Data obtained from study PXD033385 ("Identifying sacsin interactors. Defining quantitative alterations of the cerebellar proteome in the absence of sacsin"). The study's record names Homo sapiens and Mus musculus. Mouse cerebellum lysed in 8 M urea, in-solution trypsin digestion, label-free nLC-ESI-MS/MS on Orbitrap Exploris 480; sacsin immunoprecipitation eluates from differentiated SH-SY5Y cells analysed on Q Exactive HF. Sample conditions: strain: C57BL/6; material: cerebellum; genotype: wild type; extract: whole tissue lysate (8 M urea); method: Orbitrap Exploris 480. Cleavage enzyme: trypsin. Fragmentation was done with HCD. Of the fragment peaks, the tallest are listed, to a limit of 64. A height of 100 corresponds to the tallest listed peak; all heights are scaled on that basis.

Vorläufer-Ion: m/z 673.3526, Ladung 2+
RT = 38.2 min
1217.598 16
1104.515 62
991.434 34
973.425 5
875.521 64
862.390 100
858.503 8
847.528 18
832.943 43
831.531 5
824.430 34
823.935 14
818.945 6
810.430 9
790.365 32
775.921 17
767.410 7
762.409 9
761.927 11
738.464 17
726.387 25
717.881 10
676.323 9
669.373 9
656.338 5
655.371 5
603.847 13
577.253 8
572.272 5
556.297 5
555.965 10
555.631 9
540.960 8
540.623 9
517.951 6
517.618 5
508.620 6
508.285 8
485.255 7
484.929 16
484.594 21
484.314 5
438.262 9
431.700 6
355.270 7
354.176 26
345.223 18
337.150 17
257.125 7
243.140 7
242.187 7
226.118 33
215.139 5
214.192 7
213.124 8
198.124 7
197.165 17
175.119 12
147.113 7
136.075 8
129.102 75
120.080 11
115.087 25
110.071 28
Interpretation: KIIEPMACDGLR
Match confidence: 0.99
Modified residues: none
Calculated monoisotopic mass: 1344.6894 Da
Precursor mass error: +0.9 ppm
Bond coverage: 6 of 11
Precursor neutral mass: 1344.691 Da
Residues the ladder does not order: P5-D9, G10-L11
Fragment ions: 175.119 is y1, 345.223 is y3, 862.390 is y8, 431.700 is y8^2+, 991.434 is y9, 1104.515 is y10, 1217.598 is y11, 242.187 is b2, 355.270 is b3, 484.314 is b4, 973.425 is y9-H2O, 214.192 is a2